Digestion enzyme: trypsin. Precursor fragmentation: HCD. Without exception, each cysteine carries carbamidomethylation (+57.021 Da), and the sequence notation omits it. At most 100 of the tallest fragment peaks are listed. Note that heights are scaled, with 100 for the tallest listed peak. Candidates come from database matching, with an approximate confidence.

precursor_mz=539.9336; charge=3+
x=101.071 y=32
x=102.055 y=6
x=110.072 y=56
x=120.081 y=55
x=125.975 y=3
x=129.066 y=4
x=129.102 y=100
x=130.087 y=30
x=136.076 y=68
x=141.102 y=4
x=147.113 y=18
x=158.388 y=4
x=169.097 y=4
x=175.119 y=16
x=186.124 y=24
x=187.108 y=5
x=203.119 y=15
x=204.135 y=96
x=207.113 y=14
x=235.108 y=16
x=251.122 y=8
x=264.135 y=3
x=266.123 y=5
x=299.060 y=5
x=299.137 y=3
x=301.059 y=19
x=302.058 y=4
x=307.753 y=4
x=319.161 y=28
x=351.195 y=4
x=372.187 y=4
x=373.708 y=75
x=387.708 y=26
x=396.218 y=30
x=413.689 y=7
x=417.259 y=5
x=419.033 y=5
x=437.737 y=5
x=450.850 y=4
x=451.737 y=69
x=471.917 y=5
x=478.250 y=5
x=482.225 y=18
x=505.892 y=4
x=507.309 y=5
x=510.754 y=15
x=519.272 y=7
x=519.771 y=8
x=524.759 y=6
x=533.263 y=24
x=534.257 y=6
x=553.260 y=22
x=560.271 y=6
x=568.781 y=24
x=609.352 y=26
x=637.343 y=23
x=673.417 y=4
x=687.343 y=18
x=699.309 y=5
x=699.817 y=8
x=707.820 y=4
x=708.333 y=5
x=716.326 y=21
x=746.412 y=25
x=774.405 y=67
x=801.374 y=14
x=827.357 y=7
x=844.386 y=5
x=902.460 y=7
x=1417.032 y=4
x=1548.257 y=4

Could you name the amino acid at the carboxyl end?
K (lysine).

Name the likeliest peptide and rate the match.
[Acetyl]-LLRGYEQYAYDGK
Confidence in the match: confident, 99%

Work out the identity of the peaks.
Q immonium 101.071 | E immonium 102.055 | y(1)-H2O+ 129.102 | y(1)-NH3+ 130.087 | Y immonium 136.076 | y(1)+ 147.113 | y(2)-H2O+ 186.124 | y(2)-NH3+ 187.108 | y(2)+ 204.135 | int(YA-CO) 207.113 | int(YA) 235.108 | y(3)+ 319.161 | b(6)++ 387.708 | y(7)-H2O++ 413.689 | b(7)++ 451.737 | y(4)+ 482.225 | b(8)-NH3++ 524.759 | b(8)++ 533.263 | p-NH3+++ 534.257 | y(5)+ 553.260 | b(9)-NH3++ 560.271 | b(9)++ 568.781 | y(6)-NH3+ 699.309 | y(6)+ 716.326 | a(6)+ 746.412 | b(6)+ 774.405 | y(7)-NH3+ 827.357 | y(7)+ 844.386 | b(7)+ 902.460

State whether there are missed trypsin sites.
1 (after R3).

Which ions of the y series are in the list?
y1, y2, y3, y4, y5, y6 and y7.

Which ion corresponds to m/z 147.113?
The ion at m/z 147.113 is y(1)+, corresponding to the last residue (K), charge 1+.